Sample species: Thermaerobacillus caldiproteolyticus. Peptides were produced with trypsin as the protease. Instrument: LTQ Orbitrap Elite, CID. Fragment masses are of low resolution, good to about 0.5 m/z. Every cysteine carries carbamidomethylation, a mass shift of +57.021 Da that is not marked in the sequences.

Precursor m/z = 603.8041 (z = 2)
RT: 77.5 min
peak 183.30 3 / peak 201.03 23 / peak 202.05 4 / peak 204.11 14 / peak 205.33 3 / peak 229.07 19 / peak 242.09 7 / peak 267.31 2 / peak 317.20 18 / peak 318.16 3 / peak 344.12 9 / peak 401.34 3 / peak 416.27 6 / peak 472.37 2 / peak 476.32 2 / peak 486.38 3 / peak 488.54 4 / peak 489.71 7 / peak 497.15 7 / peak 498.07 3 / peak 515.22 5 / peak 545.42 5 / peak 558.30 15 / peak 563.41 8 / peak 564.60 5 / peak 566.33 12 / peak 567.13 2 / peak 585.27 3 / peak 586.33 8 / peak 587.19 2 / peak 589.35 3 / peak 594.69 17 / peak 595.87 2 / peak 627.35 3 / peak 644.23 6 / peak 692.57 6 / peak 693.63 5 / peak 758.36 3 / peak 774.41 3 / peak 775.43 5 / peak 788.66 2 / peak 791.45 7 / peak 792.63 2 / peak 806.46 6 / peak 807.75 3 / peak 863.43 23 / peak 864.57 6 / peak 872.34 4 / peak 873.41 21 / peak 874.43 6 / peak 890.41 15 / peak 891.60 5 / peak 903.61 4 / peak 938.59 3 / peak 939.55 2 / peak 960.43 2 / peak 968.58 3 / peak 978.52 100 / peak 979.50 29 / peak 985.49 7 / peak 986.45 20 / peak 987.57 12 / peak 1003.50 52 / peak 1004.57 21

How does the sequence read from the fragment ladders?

Precursor record: m/z 603.8041 | charge 2+ | neutral mass 1205.594 Da.

Series: y; read from: C-terminus; start: water plus a proton (19.018):
y2 204.11: +185.09 = tentatively A + N, or G + K/Q, order unknown
y3 317.20: +113.09 = L/I
y4 416.27: +99.07 = V
y5 563.41: +147.14 = F
y7 806.46: +243.05 = tentatively D + K/Q, or E + N, or G + W, or R + S, order unknown
y8 863.43: +56.97 = G
y9 978.52: +115.09 = D
Step from the last y ion to MH+: 228.08 = tentatively D + L/I, or E + V, or M + P, or N + N, order unknown

Reading from the N-terminal end, the b series starts at a proton (1.007):
b2 229.07: +228.06 = tentatively D + L/I, or E + V, or M + P, or N + N, order unknown
b3 344.12: +115.05 = D
b5 515.22: +171.10 = tentatively G + N, order unknown
b6 644.23: +129.01 = E
b7 791.45: +147.22 = F
b8 890.41: +98.96 = V
b9 1003.50: +113.09 = L/I
Mass difference, last b ion to MH+ minus H2O: 185.09 = tentatively A + N, or G + K/Q, order unknown

Given the precursor mass, the b ion at 515.22 and the y ion at 806.46 break bonds that are 114.07 apart: N

So far the sequence reads [gap 228.06]DGNEFVL[gap 185.09], with masses in place of the unread parts. Read L as L or I.

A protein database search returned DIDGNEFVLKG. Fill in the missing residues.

- DI: calculated 228.111, observed 228.06
- KG: calculated 185.116, observed 185.09
The peptide's calculated mass is 1205.593 Da.

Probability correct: 99%
Annotated peaks:
y2: 204.11
y3: 317.20
y4: 416.27
y5: 563.41
y7: 806.46
y8: 863.43
y9: 978.52
y9(2+): 489.71
b2: 229.07
b3: 344.12
b5: 515.22
b6: 644.23
b7: 791.45
b8: 890.41
b9: 1003.50
b10(2+): 566.33
y9-H2O: 960.43
b5-H2O: 497.15
b8-H2O: 872.34
b8-NH3: 873.41
b9-H2O: 985.49
b9-NH3: 986.45
a2: 201.03
prec-H2O(2+): 594.69
b7 iso1: 792.63
y8 iso1: 864.57
b8-NH3 iso1: 874.43
b8 iso1: 891.60
y9 iso1: 979.50
b9-NH3 iso1: 987.57
b9 iso1: 1004.57